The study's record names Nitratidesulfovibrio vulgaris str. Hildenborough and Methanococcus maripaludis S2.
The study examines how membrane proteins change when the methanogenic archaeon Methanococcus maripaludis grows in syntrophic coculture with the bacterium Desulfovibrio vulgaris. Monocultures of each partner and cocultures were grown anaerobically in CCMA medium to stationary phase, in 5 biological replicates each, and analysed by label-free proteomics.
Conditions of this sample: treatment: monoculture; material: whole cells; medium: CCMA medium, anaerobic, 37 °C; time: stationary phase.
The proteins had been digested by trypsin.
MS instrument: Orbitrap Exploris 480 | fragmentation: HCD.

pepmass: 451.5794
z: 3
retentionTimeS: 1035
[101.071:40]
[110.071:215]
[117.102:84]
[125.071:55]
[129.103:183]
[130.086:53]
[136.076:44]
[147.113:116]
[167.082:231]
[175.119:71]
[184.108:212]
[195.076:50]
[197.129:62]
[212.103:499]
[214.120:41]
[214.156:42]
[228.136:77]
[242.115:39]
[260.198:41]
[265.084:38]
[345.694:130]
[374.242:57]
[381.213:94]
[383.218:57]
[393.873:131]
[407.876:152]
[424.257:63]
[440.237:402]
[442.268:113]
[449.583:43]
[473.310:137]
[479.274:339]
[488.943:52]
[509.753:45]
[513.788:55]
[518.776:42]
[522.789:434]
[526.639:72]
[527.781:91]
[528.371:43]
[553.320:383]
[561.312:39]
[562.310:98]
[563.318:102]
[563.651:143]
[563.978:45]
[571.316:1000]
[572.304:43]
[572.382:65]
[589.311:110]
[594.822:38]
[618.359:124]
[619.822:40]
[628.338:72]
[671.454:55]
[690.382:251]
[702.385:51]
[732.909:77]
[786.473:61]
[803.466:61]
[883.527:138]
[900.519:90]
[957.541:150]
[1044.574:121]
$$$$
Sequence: PNPSGPLHIGHAR, 99%
Modifications: none
Elemental formula: C59H93N21O16
Theoretical neutral mass: 1351.7109 Da
Precursor mass error: +4.0 ppm
Bond coverage: 11 of 12
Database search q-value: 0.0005
Source protein: Glutamate--tRNA ligase (gltX, Q6LYI0)
Protein's organism: Methanococcus maripaludis
Measured neutral mass: 1351.716 Da
Specificity: one end was not made by the enzyme
Order not shown by the fragments: H11-A12
Fragment assignments:
m/z 175.119: y1
m/z 383.218: y3
m/z 440.237: y4
m/z 553.320: y5
m/z 690.382: y6
m/z 345.694: y6++
m/z 803.466: y7
m/z 900.519: y8
m/z 957.541: y9
m/z 479.274: y9++
m/z 1044.574: y10
m/z 522.789: y10++
m/z 571.316: y11++
m/z 381.213: y11+++
m/z 628.338: y12++
m/z 212.103: b2
m/z 513.788: y10-H2O++
m/z 562.310: y11-H2O++
m/z 619.822: y12-NH3++
m/z 195.076: b2-NH3
m/z 184.108: a2
m/z 242.115: PSG internal
m/z 589.311: PSGPLH internal
m/z 110.071: H immonium